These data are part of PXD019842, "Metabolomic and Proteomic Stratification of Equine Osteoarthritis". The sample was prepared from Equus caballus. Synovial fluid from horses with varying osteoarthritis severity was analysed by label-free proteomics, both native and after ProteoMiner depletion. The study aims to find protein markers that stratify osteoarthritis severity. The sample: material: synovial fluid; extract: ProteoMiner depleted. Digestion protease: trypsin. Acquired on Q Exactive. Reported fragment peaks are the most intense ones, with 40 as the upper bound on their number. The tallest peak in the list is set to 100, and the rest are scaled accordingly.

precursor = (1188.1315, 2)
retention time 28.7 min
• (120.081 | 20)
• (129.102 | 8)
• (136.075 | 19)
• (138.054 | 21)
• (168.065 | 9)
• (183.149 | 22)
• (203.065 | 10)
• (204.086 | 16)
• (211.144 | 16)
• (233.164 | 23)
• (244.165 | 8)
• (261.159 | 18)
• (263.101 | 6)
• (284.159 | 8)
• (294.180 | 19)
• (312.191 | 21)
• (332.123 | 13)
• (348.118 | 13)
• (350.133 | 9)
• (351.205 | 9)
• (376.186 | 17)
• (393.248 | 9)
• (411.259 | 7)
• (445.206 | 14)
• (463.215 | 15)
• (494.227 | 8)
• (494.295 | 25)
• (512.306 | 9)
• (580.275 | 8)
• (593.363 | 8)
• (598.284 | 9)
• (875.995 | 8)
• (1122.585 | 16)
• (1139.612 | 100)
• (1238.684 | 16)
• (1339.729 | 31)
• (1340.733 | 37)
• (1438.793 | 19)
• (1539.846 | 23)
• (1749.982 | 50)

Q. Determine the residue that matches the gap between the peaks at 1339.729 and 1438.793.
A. Gap: 99.064 | Match: valine (V) | Residue mass: 99.068

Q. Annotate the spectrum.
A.
* 244.17 = y2 +PK
* 1139.61 = y10
* 1238.68 = y11 +V
* 1339.73 = y12 +T
* 1438.79 = y13 +V
* 1539.85 = y14 +T
* 1749.98 = y16 +PI
* 261.16 = b2 +LF
* 376.19 = b3 +D
* 463.22 = b4 +S
* 129.10 = y1-18
* 1122.59 = y10-17
* 445.21 = b4-18
* 233.16 = a2
* 183.15 = internal PI-28
* 203.07 = internal DS
* 211.14 = internal PI
* 263.10 = internal FD
* 294.18 = internal PIT-18
* 312.19 = internal PIT
* 332.12 = internal FDS-18
* 350.13 = internal FDS
* 411.26 = internal PITV
* 512.31 = internal PITVT
* 120.08 = imm(F)
* 136.08 = imm(Y)
* 1340.73 = y12 M+1

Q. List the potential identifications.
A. LFDSYPITVTVPEVVSRNNPK
Assignment confidence: confident

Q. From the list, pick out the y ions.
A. y2, y10, y11, y12, y13, y14 and y16.